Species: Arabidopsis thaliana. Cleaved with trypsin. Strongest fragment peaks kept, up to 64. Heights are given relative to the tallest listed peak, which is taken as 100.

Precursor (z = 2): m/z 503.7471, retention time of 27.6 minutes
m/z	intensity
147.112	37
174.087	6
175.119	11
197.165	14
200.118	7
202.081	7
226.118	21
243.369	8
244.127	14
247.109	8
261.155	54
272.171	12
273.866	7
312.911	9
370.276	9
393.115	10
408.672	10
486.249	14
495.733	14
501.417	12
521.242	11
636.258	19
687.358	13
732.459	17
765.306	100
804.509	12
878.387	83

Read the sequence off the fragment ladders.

The 2+ precursor ion, m/z 503.7471, has neutral mass 1005.480 Da.

Beginning at water plus a proton (19.018), read the y ions from the C-terminus:
y1 147.112: +128.094 = K
y2 261.155: +114.043 = N
y4 521.242: +260.087 = a gap that may be E + M (this step gives no order)
y5 636.258: +115.016 = D
y6 765.306: +129.048 = E
y7 878.387: +113.081 = L/I
From the final y ion to the full peptide (MH+): 128.10 = K

Partial sequence: KLED[260.087 Da]NK. L is written for L/I.

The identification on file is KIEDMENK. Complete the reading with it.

260.087 = ME (calculated 260.083)
Whole peptide: calculated 1005.480 Da, measured 1005.480.

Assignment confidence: 99%
Explained peaks: 147.11 (y1+), 261.16 (y2+), 521.24 (y4+), 636.26 (y5+), 765.31 (y6+), 878.39 (y7+), 486.25 (b4+), 244.13 (y2-NH3+)